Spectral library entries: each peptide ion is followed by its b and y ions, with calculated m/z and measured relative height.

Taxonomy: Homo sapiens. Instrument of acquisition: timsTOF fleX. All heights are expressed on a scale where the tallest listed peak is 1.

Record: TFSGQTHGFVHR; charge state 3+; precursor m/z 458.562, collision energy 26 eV
{600.283, 0.53} "b11 2+"
{853.443, 0.76} "y7"
{963.432, 0.98} "b9"
{981.501, 1.00} "y8"
{1038.523, 0.24} "y9"

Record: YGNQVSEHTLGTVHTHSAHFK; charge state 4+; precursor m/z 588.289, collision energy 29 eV
{726.368, 0.17} "y6"
{894.942, 0.42} "y16 2+"
{944.477, 0.82} "y17 2+"
{964.475, 0.42} "y8"
{1008.506, 0.83} "y18 2+"
{1016.443, 0.43} "b9"
{1063.543, 1.00} "y9"
{1129.527, 0.18} "b10"
{1164.591, 0.57} "y10"

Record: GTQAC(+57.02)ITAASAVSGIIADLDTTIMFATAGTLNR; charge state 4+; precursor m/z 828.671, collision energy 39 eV
{631.287, 1.00} "b6"
{631.352, 0.26} "y6"
{732.335, 0.27} "b7"
{803.372, 0.31} "b8"
{803.437, 0.11} "y8"
{870.435, 0.72} "y16 2+"
{874.409, 0.12} "b9"
{950.505, 0.61} "y9"
{961.441, 0.55} "b10"
{1081.546, 0.61} "y10"
{1131.546, 0.60} "b12"

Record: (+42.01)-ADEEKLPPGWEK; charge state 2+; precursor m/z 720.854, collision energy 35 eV
{615.262, 0.22} "b5"
{825.399, 1.00} "b7"
{826.446, 0.67} "y7"
{954.541, 0.24} "y8"
{979.473, 0.22} "b9"
{1083.583, 0.58} "y9"
{1165.552, 0.87} "b10"

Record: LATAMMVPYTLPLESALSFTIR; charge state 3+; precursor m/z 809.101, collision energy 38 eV
{718.363, 0.74} "b7"
{807.472, 0.49} "y7"
{815.415, 0.64} "b8"
{894.504, 0.12} "y8"
{904.004, 0.48} "y16 2+"
{969.524, 0.48} "y17 2+"
{978.479, 0.43} "b9"
{1023.547, 1.00} "y9"
{1079.526, 0.23} "b10"
{1121.087, 0.38} "y20 2+"
{1136.631, 0.49} "y10"

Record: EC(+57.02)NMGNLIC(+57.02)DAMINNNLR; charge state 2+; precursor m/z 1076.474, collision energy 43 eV
{874.456, 0.59} "y7"
{932.396, 0.58} "b8"
{945.493, 1.00} "y8"
{1060.520, 0.46} "y9"
{1092.427, 0.69} "b9"
{1220.551, 0.59} "y10"

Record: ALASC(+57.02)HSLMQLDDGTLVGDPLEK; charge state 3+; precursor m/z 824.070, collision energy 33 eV
{486.225, 1.00} "b9 2+"
{727.319, 0.73} "b7"
{750.334, 0.59} "b14 2+"
{840.403, 0.47} "b8"
{857.400, 0.68} "b16 2+"
{870.493, 0.14} "y8"
{872.445, 0.88} "y16 2+"
{906.935, 0.89} "b17 2+"
{971.444, 0.89} "b9"
{971.541, 0.18} "y9"
{992.959, 0.43} "b19 2+"
{1028.562, 0.14} "y10"
{1098.027, 0.95} "b21 2+"
{1099.502, 0.55} "b10"
{1143.541, 0.68} "y21 2+"
{1143.589, 0.34} "y11"
{1258.616, 0.18} "y12"

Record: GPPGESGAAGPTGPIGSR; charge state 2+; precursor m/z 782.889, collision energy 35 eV
{912.490, 1.00} "y10"
{979.448, 0.42} "b12"
{983.527, 0.77} "y11"
{1040.548, 0.42} "y12"
{1127.580, 0.47} "y13"

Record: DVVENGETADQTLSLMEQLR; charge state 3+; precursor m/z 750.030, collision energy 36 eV
{876.461, 1.00} "y7"
{915.405, 0.35} "b9"
{967.960, 0.90} "y17 2+"
{989.545, 0.74} "y8"
{1030.432, 0.36} "b10"
{1090.593, 0.62} "y9"
{1158.491, 0.52} "b11"

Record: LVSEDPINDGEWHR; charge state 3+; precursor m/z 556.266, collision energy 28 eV
{684.302, 0.68} "y11 2+"
{913.391, 0.42} "y7"
{1026.475, 0.98} "y8"
{1123.528, 1.00} "y9"
{1238.555, 0.22} "y10"

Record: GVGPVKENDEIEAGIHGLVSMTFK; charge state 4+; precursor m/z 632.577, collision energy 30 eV
{873.940, 0.85} "y16 2+"
{882.475, 0.84} "y8"
{930.962, 0.94} "y17 2+"
{995.483, 0.87} "y18 2+"
{1019.534, 1.00} "y9"
{1025.490, 0.61} "b10"
{1189.640, 0.92} "y11"

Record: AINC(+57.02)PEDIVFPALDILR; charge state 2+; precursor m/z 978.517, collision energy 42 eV
{797.488, 0.10} "y7"
{913.408, 0.64} "b8"
{944.556, 0.75} "y8"
{1012.477, 0.91} "b9"
{1043.625, 1.00} "y9"
{1156.709, 0.10} "y10"